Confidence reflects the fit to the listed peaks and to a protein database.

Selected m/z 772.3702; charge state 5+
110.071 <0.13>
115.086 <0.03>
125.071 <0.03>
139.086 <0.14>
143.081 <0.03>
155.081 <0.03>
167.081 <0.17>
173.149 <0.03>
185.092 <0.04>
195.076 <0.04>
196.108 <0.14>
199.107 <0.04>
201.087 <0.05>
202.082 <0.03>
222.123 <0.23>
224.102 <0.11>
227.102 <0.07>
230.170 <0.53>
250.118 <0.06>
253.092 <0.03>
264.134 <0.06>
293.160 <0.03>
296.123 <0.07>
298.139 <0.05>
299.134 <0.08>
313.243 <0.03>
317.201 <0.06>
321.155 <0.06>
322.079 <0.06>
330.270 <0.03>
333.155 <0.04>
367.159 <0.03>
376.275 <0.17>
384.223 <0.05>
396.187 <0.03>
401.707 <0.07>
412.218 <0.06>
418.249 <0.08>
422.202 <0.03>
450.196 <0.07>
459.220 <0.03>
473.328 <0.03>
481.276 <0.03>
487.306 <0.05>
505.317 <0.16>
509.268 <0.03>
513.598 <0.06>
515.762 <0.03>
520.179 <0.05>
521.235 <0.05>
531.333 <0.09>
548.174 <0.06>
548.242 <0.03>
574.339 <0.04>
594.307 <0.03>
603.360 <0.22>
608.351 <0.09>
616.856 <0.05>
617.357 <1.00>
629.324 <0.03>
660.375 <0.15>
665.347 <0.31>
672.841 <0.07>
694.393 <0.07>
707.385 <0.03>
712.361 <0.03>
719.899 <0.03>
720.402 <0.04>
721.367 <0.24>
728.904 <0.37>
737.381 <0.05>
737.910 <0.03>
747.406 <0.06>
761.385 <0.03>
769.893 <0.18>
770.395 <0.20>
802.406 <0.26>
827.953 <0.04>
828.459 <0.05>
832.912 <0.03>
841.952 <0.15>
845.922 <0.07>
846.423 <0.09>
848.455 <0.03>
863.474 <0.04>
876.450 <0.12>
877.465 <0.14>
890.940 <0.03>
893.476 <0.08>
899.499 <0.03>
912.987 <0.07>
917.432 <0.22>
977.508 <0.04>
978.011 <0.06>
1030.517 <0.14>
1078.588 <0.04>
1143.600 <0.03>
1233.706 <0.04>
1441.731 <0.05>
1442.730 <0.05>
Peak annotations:
376.275  y1
505.317  y2
665.347  y3
802.406  y4
401.707  y4²⁺
917.432  y5
459.220  y5²⁺
1030.517  y6
515.762  y6²⁺
1143.600  y7
629.324  y8²⁺
672.841  y9²⁺
1441.731  y10
721.367  y10²⁺
769.893  y11²⁺
513.598  y11³⁺
317.201  b1
418.249  b2
531.333  b3
660.375  b4
747.406  b5
876.450  b6
1233.706  b7
617.357  b7²⁺
694.393  b9²⁺
890.940  b12²⁺
487.306  y2-H2O
712.361  y10-H2O²⁺
761.385  y11-NH3²⁺
608.351  b7-H2O²⁺
728.904  b10-H3PO4²⁺
841.952  b12-H3PO4²⁺
877.465  b13-H3PO4²⁺
912.987  b14-H3PO4²⁺
977.508  b15-H3PO4²⁺
848.455  a6
115.086  int(AA-CO)
143.081  int(AA)
155.081  int(PG)
167.081  int(PS-H2O)
185.092  int(PS)
199.107  int(PE-CO)
201.087  int(EA)
202.082  int(SN)
227.102  int(PE)
253.092  int(DH)
298.139  int(PEA)
299.134  int(PSN)
322.079  int(PGS[Phospho])
396.187  int(PPSN)
412.218  int(PSNI)
509.268  int(PPSNI)
548.174  int(PGS[Phospho]PE)
574.339  int(SEK[TMT6plex])
110.071  imm H
230.170  cleaved tag
770.395  y11²⁺ isotope
978.011  b15-H3PO4²⁺ isotope
1442.730  y10 isotope
Proposed peptide: [TMT6plex]-STLESEK[TMT6plex]PGS[Phospho]PEAAETS[Phospho]PPSNIIDHC[Carbamidomethyl]EK[TMT6plex] (confidence 80%) / [TMT6plex]-STLESEK[TMT6plex]PGS[Phospho]PEAAET[Phospho]SPPSNIIDHC[Carbamidomethyl]EK[TMT6plex] (confidence 15%)
Protein: Remodeling and spacing factor 1 (RSF1, Q96T23)
Taxon: Homo sapiens

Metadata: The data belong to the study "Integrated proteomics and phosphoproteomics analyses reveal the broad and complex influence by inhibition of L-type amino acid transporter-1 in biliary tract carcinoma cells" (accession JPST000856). The origin of the sample is Homo sapiens. Experimental condition: strain: HuCCT1; material: biliary tract cancer cells; extract: IMAC phosphopeptide enrichment. Peptides were produced with trypsin as the protease. Acquisition instrument: Q Exactive.